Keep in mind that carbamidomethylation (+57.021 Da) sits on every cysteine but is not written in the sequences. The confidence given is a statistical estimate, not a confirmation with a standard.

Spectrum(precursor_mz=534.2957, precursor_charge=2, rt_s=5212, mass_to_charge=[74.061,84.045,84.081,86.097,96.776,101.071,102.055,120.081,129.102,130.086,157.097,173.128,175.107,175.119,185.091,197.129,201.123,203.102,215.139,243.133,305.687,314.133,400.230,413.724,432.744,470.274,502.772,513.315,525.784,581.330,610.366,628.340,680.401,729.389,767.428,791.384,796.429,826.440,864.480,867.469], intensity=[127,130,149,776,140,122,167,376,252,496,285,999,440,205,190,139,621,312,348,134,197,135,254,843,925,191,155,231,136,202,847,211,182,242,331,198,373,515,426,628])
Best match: SLAGEPQPLR (strong)
Theoretical neutral mass: 1066.5771 Da | Mass error: -0.2 ppm | Share of listed intensity explained: 40% | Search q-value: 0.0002 | Observed mass: 1066.577 Da
Explained peaks: 175.119 (y1); 513.315 (y4); 610.366 (y5); 305.687 (y5^2); 796.429 (y7); 867.469 (y8); 201.123 (b2); 173.128 (a2); 525.784 (p-17^2); 84.045 (imm. E-18); 86.097 (imm. L/I); 101.071 (imm. Q); 102.055 (imm. E)
Likely also present: TTPSVVAYTK (2+, m/z 533.79): 203.102 (b2); 581.330 (y5); 680.401 (y6); 767.428 (y7); 864.480 (y8)

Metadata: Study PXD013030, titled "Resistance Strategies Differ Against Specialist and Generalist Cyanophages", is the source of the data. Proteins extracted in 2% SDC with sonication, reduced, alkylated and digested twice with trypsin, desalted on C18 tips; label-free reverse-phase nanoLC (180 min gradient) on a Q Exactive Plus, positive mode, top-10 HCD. Conditions of this sample: organism: Synechococcus; treatment: cyanophage infection. Proteins were proteolysed with trypsin. The spectra were recorded with HCD fragmentation.